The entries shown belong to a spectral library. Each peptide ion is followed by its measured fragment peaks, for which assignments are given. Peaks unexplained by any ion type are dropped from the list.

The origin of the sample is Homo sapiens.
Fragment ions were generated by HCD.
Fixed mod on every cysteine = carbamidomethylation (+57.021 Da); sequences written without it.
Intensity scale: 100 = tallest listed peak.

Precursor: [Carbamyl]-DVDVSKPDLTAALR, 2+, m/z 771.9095
ion 159.040: 7 <b1>
ion 175.119: 17 <y1>
ion 187.108: 11 <internal VS>
ion 198.124: 4 <internal SK-H2O>
ion 213.087: 3 <internal PD>
ion 215.102: 17 <internal VD>
ion 216.134: 21 <internal SK>
ion 258.108: 19 <b2>
ion 326.170: 3 <internal PDL>
ion 373.135: 44 <b3>
ion 428.747: 5 <y8 2+>
ion 472.203: 5 <b4>
ion 492.795: 7 <y9 2+>
ion 531.324: 5 <y5>
ion 569.296: 3 <internal PDLTAA>
ion 644.408: 26 <y6>
ion 759.435: 5 <y7>
ion 856.488: 100 <y8>
ion 984.583: 13 <y9>
ion 1053.600: 3 <y10-H2O>
ion 1071.615: 37 <y10>
ion 1170.687: 5 <y11>
ion 1285.709: 6 <y12>
Match confidence: 0.99

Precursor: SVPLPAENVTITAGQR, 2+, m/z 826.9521
ion 159.113: 14 <a2>
ion 169.097: 9 <b2-H2O>
ion 175.119: 8 <y1>
ion 183.149: 37 <internal PL-CO>
ion 187.108: 9 <b2>
ion 211.144: 29 <internal PL>
ion 284.161: 20 <b3>
ion 298.140: 11 <internal PAE>
ion 360.198: 6 <y3>
ion 369.252: 3 <a4>
ion 379.235: 5 <b4-H2O>
ion 397.244: 3 <b4>
ion 412.182: 8 <internal PAEN>
ion 431.237: 6 <y4>
ion 508.279: 3 <internal PLPAE>
ion 511.251: 12 <internal PAENV>
ion 532.284: 16 <y5>
ion 612.295: 3 <internal PAENVT>
ion 619.829: 4 <y12-H2O 2+>
ion 620.323: 9 <y12-NH3 2+>
ion 628.833: 78 <y12 2+>
ion 645.372: 10 <y6>
ion 685.378: 6 <y13 2+>
ion 725.384: 3 <y14-NH3 2+>
ion 733.900: 11 <y14 2+>
ion 746.416: 43 <y7>
ion 845.484: 12 <y8>
ion 959.527: 19 <y9>
ion 1070.561: 2 <y10-H2O>
ion 1088.569: 19 <y10>
ion 1159.606: 11 <y11>
ion 1239.636: 4 <y12-NH3>
ion 1256.661: 100 <y12>
ion 1369.745: 5 <y13>
ion 1466.801: 10 <y14>
Match confidence: 0.99